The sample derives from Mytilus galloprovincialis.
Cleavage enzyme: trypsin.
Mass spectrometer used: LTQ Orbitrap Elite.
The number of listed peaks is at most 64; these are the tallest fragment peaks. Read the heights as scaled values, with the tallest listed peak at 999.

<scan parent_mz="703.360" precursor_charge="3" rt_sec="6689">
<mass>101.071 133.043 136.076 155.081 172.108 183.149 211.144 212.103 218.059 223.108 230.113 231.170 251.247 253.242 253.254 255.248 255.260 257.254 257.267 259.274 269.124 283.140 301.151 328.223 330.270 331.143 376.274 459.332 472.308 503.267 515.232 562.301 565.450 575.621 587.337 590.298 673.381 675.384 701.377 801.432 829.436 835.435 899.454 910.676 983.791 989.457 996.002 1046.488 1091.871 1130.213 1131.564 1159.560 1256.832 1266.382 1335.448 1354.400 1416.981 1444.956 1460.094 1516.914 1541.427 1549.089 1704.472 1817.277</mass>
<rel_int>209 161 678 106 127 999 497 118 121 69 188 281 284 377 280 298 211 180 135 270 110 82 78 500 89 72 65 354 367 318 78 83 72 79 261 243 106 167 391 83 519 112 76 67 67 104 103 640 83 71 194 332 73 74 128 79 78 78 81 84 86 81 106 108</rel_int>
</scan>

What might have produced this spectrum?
{"NK(tmt)DNQC(cam)GIATQASYPLV": "99%"}

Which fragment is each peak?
{"231.17": "y_2", "328.22": "y_3", "472.31": "b_2", "587.34": "b_3", "701.38": "b_4", "829.44": "b_5", "989.46": "b_6", "1046.49": "b_7", "996.00": "b_16++", "515.23": "b_7-NH3++", "673.38": "a_4", "283.14": "int ATQ-H2O", "301.15": "int ATQ", "331.14": "int C(cam)GI", "101.07": "imm. Q", "133.04": "imm. C(cam)", "136.08": "imm. Y"}

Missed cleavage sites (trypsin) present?
1, located after K2.